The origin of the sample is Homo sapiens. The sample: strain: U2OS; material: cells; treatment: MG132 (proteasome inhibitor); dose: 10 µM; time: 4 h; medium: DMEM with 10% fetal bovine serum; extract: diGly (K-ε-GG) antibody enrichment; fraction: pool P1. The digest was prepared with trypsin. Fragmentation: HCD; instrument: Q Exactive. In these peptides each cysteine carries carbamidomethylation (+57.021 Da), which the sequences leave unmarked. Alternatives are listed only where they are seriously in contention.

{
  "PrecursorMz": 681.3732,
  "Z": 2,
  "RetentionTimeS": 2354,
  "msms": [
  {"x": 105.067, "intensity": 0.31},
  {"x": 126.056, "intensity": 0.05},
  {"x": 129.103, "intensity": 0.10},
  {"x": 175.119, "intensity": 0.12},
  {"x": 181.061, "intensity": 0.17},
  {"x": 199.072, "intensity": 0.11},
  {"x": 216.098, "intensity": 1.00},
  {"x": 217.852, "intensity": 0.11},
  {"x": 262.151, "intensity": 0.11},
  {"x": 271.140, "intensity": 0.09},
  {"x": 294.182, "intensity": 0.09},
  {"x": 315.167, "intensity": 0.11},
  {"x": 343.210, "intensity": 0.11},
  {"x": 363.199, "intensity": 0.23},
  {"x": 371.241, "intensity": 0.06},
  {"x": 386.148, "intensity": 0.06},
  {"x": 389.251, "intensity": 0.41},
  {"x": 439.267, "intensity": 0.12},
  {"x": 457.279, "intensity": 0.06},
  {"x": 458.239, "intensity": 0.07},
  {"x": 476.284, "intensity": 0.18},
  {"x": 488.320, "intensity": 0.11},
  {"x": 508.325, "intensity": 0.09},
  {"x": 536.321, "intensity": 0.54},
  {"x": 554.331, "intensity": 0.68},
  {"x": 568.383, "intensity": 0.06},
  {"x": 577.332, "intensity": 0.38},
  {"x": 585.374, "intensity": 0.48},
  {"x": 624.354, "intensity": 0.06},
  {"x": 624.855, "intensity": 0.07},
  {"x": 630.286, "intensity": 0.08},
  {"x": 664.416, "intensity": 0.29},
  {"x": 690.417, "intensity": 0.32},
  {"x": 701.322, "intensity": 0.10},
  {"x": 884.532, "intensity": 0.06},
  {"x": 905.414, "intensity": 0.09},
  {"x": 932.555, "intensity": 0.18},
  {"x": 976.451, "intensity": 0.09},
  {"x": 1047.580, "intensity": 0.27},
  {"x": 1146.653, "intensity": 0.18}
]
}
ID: SQVDK[GG]LTLTSR
Confidence: 0.99
Close rivals: -
Monoisotopic mass: 1360.7310 Da | Share of listed intensity explained: 43% | Bonds covered: 9 of 10 | Protein match: Ornithine aminotransferase, mitochondrial (OAT, P04181) | Position in protein: 103-113 | Protein's organism: Homo sapiens | Measured neutral mass: 1360.732 Da | Residues whose order the peaks leave open: S1-Q2
What each peak is:
175.119 y1
199.072 b2-NH3
216.098 b2
262.151 y2
315.167 b3
363.199 y3
439.267 int. K[GG]LT-H2O
457.279 int. K[GG]LT
476.284 y4
577.332 y5
690.417 y6
932.555 y7
1047.580 y8
1146.653 y9